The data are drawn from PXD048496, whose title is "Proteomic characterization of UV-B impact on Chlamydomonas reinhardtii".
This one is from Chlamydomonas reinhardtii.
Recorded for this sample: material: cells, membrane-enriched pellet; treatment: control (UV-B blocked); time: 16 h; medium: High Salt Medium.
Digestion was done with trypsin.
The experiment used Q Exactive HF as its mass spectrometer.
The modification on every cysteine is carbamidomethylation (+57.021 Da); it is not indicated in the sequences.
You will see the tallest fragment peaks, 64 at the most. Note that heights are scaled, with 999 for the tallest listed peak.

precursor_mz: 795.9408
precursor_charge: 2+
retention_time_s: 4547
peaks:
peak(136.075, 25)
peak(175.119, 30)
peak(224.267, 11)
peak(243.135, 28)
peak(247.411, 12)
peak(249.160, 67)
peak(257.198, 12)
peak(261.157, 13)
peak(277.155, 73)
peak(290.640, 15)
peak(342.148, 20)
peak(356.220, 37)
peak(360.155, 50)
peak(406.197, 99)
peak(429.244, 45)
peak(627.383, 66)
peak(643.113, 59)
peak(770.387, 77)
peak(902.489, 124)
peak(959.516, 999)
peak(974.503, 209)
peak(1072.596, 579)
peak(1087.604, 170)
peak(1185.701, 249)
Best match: YLELLGTSSPLLER, probability 99%
Modified residues: none | Elemental formula: C72H119N17O23 | Calculated mass: 1589.8665 Da | Matched intensity: 69% | Backbone bonds with an ion: 7 of 13 | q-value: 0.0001 | Protein: Uncharacterized protein (CHLRE_16g696000v5, A0A2K3CS95) | Residues: 1272-1285 | Taxon: Chlamydomonas reinhardtii | Order taken from the database: Y1-L2, T7-S9, P10-E13
Peak labels:
ion	m/z
y9	959.516
y10	1072.596
y8	902.489
b3	406.197
b2	277.155
a2	249.160
y5	627.383
int LEL	356.220
y1	175.119
int LE	243.135
imm(Y)	136.075